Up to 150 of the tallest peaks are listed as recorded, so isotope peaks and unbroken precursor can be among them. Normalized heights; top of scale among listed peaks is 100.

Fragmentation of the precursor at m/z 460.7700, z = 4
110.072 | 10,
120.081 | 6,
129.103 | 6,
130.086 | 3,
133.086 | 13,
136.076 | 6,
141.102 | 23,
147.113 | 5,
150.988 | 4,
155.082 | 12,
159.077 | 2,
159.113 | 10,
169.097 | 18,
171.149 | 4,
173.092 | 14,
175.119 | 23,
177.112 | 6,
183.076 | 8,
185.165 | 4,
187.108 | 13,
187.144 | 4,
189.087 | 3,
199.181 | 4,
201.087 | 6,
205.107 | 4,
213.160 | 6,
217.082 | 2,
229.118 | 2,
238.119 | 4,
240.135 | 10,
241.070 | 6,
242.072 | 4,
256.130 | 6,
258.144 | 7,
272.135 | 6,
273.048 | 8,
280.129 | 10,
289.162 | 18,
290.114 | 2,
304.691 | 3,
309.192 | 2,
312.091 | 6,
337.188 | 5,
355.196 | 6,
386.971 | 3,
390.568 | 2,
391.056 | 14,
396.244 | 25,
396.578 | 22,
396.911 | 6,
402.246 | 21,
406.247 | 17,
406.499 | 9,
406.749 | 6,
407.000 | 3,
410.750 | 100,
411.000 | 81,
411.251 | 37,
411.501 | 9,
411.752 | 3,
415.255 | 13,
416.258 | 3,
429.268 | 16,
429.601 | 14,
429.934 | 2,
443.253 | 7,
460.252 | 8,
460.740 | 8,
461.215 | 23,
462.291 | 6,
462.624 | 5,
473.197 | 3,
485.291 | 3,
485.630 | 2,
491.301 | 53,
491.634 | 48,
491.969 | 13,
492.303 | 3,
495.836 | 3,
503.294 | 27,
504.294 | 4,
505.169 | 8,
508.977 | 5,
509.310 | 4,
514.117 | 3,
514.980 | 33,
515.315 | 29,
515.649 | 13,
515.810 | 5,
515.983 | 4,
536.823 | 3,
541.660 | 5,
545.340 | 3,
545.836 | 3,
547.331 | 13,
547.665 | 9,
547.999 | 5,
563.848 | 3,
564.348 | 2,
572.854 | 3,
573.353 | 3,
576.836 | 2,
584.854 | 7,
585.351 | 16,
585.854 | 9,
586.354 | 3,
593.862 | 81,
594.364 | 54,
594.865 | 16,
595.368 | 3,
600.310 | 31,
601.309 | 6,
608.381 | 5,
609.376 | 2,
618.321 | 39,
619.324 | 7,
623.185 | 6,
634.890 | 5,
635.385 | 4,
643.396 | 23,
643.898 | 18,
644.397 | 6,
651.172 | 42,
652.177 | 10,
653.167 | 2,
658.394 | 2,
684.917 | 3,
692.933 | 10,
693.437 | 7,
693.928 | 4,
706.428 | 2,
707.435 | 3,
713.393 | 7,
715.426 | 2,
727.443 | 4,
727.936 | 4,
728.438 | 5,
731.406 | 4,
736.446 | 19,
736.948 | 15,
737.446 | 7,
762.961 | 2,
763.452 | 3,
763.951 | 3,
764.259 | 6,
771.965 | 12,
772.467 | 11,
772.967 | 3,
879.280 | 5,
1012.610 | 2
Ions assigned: 175.119 (y1 +R), 545.340 (y8^2+), 593.862 (y9^2+ +P), 396.244 (y9^3+), 643.396 (y10^2+ +V), 429.268 (y10^3+), 692.933 (y11^2+ +V), 736.446 (y12^2+ +S), 491.301 (y12^3+), 771.965 (y13^2+ +A), 514.980 (y13^3+), 547.331 (y14^3+ +P), 410.750 (y14^4+), 201.087 (b2 +EA), 536.823 (y8-NH3^2+), 584.854 (y9-H2O^2+), 585.351 (y9-NH3^2+), 727.443 (y12-H2O^2+), 727.936 (y12-NH3^2+), 762.961 (y13-H2O^2+), 763.452 (y13-NH3^2+), 183.076 (b2-H2O), 280.129 (b3-H2O), 173.092 (a2), 238.119 (internal PAS-H2O), 240.135 (internal APA), 256.130 (internal PAS), 258.144 (internal ASV), 355.196 (internal PASV), 120.081 (F immonium), 396.578 (y9^3+ 13C), 396.911 (y9^3+ 13C2), 411.000 (y14^4+ 13C), 411.251 (y14^4+ 13C2), 411.501 (y14^4+ 13C3), 429.601 (y10^3+ 13C), 429.934 (y10^3+ 13C2), 491.634 (y12^3+ 13C), 491.969 (y12^3+ 13C2), 492.303 (y12^3+ 13C3), 515.315 (y13^3+ 13C), 515.649 (y13^3+ 13C2), 515.983 (y13^3+ 13C3), 545.836 (y8^2+ 13C), 547.665 (y14^3+ 13C), 547.999 (y14^3+ 13C2), 585.854 (y9-NH3^2+ 13C), 586.354 (y9-NH3^2+ 13C2), 594.364 (y9^2+ 13C), 594.865 (y9^2+ 13C2), 595.368 (y9^2+ 13C3), 643.898 (y10^2+ 13C), 644.397 (y10^2+ 13C2), 693.437 (y11^2+ 13C), 728.438 (y12-NH3^2+ 13C), 736.948 (y12^2+ 13C), 737.446 (y12^2+ 13C2), 763.951 (y13-NH3^2+ 13C), 772.467 (y13^2+ 13C), 772.967 (y13^2+ 13C2)
Peptide matches:
#1 EAPASVVPFVRVKRER, 99%
Formula: C82H138N26O22; Error: +1.6 ppm; Intensity explained: 60%; Cleavages seen: 8 of 15; Protein's organism: Homo sapiens

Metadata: This sample is of Homo sapiens origin. Proteins were cut into peptides with trypsin. Fragmentation type: HCD.